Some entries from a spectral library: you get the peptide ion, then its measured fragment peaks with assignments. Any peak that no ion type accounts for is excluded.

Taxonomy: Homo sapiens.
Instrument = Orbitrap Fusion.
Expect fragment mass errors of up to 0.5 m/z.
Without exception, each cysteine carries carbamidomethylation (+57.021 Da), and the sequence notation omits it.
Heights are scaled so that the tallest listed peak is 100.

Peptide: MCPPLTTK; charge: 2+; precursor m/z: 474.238
```
• 129.1(20) [y(1)-H2O]
• 147.1(14) [y(1)]
• 231.1(7) [y(2)-NH3]
• 248.2(11) [y(2)]
• 264.1(16) [a(2)]
• 292.2(26) [b(2)]
• 328.9(15) [y(6)++]
• 349.2(22) [y(3)]
• 462.3(7) [y(4)]
• 486.2(7) [b(4)]
• 541.3(6) [y(5)-H2O]
• 559.3(42) [y(5)]
• 560.3(13) [y(5) iso1]
• 638.3(13) [y(6)-H2O]
• 656.3(100) [y(6)]
• 657.4(41) [y(6) iso1]
```
Est. probability: 99%